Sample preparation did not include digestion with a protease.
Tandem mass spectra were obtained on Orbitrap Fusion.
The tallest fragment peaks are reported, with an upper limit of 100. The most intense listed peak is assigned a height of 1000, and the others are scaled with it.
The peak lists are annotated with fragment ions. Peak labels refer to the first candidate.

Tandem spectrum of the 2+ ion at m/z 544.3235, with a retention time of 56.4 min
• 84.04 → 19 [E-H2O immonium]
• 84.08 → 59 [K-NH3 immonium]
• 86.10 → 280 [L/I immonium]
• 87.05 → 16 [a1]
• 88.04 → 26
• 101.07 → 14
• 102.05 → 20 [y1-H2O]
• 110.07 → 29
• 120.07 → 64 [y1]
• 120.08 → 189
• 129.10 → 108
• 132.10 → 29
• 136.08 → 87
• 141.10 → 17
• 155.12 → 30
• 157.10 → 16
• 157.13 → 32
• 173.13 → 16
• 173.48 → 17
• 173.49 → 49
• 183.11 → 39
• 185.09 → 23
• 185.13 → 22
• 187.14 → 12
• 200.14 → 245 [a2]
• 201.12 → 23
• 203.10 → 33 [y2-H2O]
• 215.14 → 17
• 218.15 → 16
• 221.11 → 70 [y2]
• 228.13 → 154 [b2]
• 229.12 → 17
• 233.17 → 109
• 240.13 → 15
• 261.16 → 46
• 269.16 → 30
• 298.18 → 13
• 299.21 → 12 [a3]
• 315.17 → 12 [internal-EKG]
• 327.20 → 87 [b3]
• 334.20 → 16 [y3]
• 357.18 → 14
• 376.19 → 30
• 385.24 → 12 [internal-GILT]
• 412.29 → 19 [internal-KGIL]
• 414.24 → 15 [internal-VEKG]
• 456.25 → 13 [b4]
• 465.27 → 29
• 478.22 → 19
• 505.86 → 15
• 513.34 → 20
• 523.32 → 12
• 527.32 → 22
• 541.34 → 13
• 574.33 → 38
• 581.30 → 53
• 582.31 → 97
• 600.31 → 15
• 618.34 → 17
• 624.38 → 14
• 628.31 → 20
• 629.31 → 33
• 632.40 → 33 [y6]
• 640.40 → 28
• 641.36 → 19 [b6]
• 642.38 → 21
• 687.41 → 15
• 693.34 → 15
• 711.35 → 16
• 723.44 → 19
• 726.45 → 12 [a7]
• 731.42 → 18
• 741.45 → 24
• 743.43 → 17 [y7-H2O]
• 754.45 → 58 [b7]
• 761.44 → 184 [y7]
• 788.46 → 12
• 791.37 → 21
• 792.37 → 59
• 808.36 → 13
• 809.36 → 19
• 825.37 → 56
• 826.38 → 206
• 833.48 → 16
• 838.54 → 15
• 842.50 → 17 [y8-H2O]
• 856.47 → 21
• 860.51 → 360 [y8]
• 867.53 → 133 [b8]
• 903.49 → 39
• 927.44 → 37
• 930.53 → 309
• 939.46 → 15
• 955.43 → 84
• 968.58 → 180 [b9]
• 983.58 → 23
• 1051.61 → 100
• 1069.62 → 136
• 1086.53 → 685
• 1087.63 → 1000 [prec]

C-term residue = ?
Threonine (T).

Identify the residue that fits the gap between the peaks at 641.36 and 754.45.
The residue matching the gap of 113.09 is leucine or isoleucine (L/I), residue mass 113.08.

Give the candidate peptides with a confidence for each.
NLVEKGILTT
Estimated probability: 0.99

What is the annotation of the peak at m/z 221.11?
The signal at m/z 221.11 is annotated y2: the last 2 residues (TT), charge 1+.